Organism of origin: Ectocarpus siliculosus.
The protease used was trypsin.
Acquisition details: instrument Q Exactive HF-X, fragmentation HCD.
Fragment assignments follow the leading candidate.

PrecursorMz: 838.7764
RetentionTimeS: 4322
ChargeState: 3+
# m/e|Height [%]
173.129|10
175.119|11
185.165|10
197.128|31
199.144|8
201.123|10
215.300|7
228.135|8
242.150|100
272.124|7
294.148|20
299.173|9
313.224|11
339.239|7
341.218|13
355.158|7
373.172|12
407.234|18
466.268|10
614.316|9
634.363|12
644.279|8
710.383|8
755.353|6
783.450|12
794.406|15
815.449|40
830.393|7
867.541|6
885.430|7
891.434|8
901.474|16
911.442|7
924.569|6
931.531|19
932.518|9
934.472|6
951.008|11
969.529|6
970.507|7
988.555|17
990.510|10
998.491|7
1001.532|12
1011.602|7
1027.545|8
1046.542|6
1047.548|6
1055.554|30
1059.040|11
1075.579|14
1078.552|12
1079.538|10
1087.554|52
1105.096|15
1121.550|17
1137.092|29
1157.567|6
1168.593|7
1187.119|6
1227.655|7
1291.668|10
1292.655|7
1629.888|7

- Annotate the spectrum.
  294.148: y2+ +M[+15.9949]K; 407.234: y3+ +L; 634.363: y5+ +NI; 931.531: y8+ +PSL; 466.268: y8++; 988.555: y9+ +G; 1075.579: y10+ +S; 1291.668: y12+ +DT; 710.383: y13++ +K; 1629.888: y15+ +PL; 815.449: y15++; 901.474: y17++ +GD; 951.008: y18++ +V; 1001.532: y19++ +T; 1059.040: y20++ +D; 1087.554: y21++ +G; 1137.092: y22++ +V; 242.150: b3+ +AAV; 341.218: b4+ +V; 614.316: b7+ +GDT; 885.430: b10+ +VGD; 1227.655: y12-CH4SO+; 783.450: y15-CH4SO++; 969.529: y19-CH4SO++; 1055.554: y21-CH4SO++; 1078.552: y21-H2O++; 1105.096: y22-CH4SO++; 313.224: a4+; 173.129: int. TV-CO; 199.144: int. VV; 201.123: int. TV; 228.135: int. LN; 272.124: int. VGD; 339.239: int. PLK; 373.172: int. VGDT

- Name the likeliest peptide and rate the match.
  AAVVGDTVGDPLKDTSGPSLNILM[+15.9949]K (99%)